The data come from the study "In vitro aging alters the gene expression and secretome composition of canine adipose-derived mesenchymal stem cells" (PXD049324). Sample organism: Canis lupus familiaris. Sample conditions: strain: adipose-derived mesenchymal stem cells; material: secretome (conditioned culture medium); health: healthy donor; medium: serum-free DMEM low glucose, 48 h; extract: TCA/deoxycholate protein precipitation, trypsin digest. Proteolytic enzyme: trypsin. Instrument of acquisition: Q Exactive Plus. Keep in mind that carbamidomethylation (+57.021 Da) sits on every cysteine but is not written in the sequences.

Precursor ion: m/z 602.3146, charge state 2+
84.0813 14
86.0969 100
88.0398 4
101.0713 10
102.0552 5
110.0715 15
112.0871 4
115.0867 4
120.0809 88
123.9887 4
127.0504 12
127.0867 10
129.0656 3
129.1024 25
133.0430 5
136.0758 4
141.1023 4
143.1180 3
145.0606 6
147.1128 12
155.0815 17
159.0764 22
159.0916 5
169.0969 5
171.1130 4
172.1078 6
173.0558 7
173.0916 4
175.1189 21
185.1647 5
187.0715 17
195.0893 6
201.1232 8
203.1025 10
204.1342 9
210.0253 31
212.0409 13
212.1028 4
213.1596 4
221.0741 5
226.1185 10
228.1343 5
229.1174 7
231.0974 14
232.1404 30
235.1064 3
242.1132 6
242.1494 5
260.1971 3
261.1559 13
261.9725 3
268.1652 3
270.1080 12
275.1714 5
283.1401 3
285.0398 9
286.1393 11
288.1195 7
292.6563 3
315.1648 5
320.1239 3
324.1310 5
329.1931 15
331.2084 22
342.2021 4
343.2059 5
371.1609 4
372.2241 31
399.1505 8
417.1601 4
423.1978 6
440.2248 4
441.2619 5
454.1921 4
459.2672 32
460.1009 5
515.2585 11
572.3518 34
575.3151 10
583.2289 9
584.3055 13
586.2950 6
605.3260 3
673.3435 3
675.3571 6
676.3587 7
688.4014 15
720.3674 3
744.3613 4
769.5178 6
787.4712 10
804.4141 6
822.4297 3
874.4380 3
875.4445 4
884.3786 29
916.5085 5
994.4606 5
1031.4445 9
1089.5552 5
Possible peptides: {"DATEVINSLNK": "99%"}
Theoretical neutral mass: 1202.6143 Da | Precursor mass error: +0.3 ppm | Intensity explained: 27% | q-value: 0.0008 | Species: Canis lupus | Precursor neutral mass: 1202.615 Da | Order taken from the database: D1-A2, N7-L9
Marked peaks:
84.08: immonium K-NH3
86.10: immonium L/I
88.04: a1+
102.06: immonium E
129.10: y1-H2O+
147.11: y1+
159.08: a2+
187.07: b2+
261.16: y2+
270.11: b3-H2O+
288.12: b3+
315.16: int(INS)
342.20: int(EVI)
399.15: b4-H2O+
417.16: b4+
575.32: y5+
688.40: y6+
787.47: y7+
916.51: y8+